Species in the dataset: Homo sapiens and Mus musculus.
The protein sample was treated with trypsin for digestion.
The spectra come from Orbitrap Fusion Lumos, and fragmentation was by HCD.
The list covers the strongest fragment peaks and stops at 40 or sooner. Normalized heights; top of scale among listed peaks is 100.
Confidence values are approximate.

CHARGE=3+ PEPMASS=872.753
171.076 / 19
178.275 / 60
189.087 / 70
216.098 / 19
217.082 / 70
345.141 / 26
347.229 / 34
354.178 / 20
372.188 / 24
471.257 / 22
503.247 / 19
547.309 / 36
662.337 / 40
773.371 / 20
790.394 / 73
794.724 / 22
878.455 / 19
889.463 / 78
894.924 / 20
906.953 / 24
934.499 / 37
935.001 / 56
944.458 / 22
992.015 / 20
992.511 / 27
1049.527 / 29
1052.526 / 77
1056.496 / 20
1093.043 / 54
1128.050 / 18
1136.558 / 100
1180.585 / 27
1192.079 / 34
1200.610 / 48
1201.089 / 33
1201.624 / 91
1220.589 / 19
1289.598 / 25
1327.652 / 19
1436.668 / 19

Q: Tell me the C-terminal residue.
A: K (lysine).

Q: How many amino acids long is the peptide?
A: Length: 23 residues.

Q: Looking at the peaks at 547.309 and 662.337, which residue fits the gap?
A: The observed gap, 115.028, agrees with the residue mass of aspartate (D), 115.027.

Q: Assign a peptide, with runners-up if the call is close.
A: SEQSSDDLRTGLFQYVQDAESLK - very strong

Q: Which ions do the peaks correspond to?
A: 189.087 (a2), 216.098 (int QS), 217.082 (b2), 345.141 (b3), 347.229 (y3), 547.309 (y5), 662.337 (y6), 773.371 (y7-NH3), 790.394 (y7), 889.463 (y8), 934.499 (y16 2+), 935.001 (y16 2+ isotope), 992.015 (y17 2+), 992.511 (y17 2+ isotope), 1049.527 (y18 2+), 1052.526 (y9), 1093.043 (y19 2+), 1128.050 (y20-NH3 2+), 1136.558 (y20 2+), 1180.585 (y10), 1192.079 (y21-NH3 2+), 1289.598 (b12), 1327.652 (y11), 1436.668 (b13)